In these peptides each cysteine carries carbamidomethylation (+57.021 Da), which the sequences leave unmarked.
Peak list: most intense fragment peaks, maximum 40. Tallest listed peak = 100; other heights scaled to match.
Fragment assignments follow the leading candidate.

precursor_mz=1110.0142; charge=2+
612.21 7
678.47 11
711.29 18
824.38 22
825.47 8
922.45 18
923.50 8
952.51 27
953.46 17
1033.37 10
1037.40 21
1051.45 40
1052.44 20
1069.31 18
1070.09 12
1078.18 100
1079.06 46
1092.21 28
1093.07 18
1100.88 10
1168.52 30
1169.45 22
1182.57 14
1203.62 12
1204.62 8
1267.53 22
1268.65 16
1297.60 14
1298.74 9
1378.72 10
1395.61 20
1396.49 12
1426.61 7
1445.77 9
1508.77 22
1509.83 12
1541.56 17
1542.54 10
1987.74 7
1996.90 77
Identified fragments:
* 678.47 = y6
* 922.45 = y8
* 1037.40 = y9
* 1168.52 = y10
* 1267.53 = y11
* 1395.61 = y12
* 1508.77 = y13
* 612.21 = b5
* 711.29 = b6
* 824.38 = b7
* 952.51 = b8
* 1051.45 = b9
* 1182.57 = b10
* 1297.60 = b11
* 1426.61 = b12
* 1541.56 = b13
* 1378.72 = y12-NH3
* 1100.88 = prec-H2O²⁺
* 825.47 = b7 isotope
* 923.50 = y8 isotope
* 953.46 = b8 isotope
* 1052.44 = b9 isotope
* 1169.45 = y10 isotope
* 1268.65 = y11 isotope
* 1298.74 = b11 isotope
* 1396.49 = y12 isotope
* 1509.83 = y13 isotope
* 1542.54 = b13 isotope
Plausible peptides:
1. HSEEEVLQVMDEDLM[Oxidation]ALSK: 0.99
Modified residues: oxidation on M15
Molecular formula: C92H151N23O36S2
Mass error: +0.2 ppm
Share of listed intensity explained: 57%
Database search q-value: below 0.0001
Observed mass: 2218.014 Da

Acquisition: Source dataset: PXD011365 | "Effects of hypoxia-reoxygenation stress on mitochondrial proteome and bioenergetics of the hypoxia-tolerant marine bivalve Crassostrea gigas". Material from Magallana gigas was analysed. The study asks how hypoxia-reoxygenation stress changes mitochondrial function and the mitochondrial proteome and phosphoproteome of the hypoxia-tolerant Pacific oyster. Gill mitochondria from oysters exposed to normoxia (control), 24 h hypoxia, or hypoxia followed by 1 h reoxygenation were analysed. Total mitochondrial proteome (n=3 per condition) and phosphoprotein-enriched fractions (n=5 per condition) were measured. The sample: material: gill mitochondria; extract: phosphoprotein-enriched mitochondrial proteins. The proteins had been digested by trypsin. The fragment scans are low resolution (about ±0.5 m/z).